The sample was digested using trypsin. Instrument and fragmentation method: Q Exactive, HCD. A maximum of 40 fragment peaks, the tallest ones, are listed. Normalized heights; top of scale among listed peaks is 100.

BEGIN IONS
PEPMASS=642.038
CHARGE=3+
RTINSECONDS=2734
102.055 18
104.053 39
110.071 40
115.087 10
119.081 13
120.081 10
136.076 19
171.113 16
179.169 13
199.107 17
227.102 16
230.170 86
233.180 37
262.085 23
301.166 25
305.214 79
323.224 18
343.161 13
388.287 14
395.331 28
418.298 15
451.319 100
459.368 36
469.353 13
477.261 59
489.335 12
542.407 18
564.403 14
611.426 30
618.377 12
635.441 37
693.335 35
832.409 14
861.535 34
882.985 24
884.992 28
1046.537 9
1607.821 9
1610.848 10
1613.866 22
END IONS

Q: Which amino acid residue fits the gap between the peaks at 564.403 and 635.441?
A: The gap comes to 71.038. The residue that fits is alanine (A), residue mass 71.037.

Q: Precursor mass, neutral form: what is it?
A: The calculation (m/z − 1.00728) × 3 returns 1923.092 Da.

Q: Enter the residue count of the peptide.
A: 12 residues.

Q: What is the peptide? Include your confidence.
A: {"(+304.21)-GDTDRLTPEALK(+304.21)": "99%"}

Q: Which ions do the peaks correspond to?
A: y1 451.319, tag ion 305.214, b2 477.261, y3 635.441, b4 693.335, y5 861.535, E immonium 102.055, b5-NH3 832.409, y2 564.403, b7-NH3 1046.537

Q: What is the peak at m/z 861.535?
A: m/z 861.535 is due to y5, that is, the last 5 residues (PEALK), charge 1+.

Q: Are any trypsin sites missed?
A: 1, after R5.

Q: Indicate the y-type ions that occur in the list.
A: y1, y2, y3 and y5.